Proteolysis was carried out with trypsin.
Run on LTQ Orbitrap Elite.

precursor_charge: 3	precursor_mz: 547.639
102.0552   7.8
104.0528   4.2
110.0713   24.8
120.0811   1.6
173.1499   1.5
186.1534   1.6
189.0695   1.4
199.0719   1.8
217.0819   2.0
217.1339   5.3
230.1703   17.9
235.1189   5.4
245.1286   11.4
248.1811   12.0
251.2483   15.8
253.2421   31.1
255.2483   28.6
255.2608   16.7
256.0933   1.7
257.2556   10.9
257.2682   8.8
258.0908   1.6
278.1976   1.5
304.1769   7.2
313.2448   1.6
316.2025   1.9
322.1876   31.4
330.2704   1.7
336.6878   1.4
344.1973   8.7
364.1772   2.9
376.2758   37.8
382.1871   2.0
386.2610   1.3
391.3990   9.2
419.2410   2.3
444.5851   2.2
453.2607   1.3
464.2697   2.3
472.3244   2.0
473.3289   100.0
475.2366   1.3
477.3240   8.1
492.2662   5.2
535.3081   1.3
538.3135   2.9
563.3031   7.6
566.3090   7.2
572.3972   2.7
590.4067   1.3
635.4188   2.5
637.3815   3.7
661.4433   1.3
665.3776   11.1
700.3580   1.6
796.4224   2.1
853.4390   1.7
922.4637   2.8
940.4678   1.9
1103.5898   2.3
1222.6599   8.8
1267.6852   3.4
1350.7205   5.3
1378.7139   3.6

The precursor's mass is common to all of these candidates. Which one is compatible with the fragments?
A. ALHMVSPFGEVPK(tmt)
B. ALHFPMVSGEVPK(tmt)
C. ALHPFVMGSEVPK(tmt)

C, i.e. ALHPFVMGSEVPK(tmt).

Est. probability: 0.99
Ions assigned: 102.0552: E immonium, 104.0528: M immonium, 110.0713: H immonium, 120.0811: F immonium, 189.0695: int MG, 199.0719: int SE-18, 217.0819: int SE, 217.1339: int PF-28, 230.1703: whole tag, 235.1189: int HP, 245.1286: int PF, 304.1769: b3-18, 322.1876: b3, 344.1973: int PFV, 376.2758: y1, 382.1871: int HPF, 419.2410: b4, 473.3289: y2, 475.2366: int PFVM, 538.3135: a5, 566.3090: b5, 572.3972: y3, 637.3815: a6, 665.3776: b6, 796.4224: b7, 853.4390: b8, 922.4637: b9-18, 940.4678: b9, 1222.6599: y9